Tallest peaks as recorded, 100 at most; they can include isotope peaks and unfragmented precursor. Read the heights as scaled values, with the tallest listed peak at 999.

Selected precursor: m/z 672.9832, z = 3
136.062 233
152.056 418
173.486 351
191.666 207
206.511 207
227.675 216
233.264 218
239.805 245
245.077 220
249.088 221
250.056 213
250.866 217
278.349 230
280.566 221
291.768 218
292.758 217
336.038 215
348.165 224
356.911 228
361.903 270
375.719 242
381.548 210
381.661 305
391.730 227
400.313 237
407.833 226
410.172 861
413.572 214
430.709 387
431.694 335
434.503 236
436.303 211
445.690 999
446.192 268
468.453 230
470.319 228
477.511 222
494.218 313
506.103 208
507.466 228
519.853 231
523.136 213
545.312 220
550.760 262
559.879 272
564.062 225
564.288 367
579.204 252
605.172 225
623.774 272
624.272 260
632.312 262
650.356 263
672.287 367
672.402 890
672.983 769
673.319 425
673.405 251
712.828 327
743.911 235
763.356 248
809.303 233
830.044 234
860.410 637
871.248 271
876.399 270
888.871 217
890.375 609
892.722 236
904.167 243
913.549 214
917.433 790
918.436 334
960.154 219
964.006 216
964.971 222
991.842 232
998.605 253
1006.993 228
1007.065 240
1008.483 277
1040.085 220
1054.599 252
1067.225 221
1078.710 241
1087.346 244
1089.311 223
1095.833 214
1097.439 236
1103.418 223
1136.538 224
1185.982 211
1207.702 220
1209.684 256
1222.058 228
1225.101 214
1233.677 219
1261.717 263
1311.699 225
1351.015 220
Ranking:
1) ADSHDVHGAPLGPDETAATR - 0.90
Share of listed intensity explained: 27%; Cleavages seen: 7 of 19; Precursor neutral mass: 2015.928 Da
Marked peaks: 763.356 = y_7; 860.410 = y_8; 430.709 = y_8(2+); 917.433 = y_9; 564.288 = y_11(2+); 381.661 = b_7(2+); 410.172 = b_8(2+); 890.375 = b_9; 445.690 = b_9(2+); 494.218 = b_10(2+); 550.760 = b_11(2+); 672.983 = precursor(3+); 446.192 = b_9(2+) iso1; 673.319 = precursor(3+) iso1; 918.436 = y_9 iso1

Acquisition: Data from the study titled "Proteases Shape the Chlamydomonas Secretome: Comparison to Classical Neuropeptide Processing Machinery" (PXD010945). The sample was prepared from Chlamydomonas reinhardtii. The enzyme used for digestion was trypsin. MS/MS acquired on Orbitrap Fusion.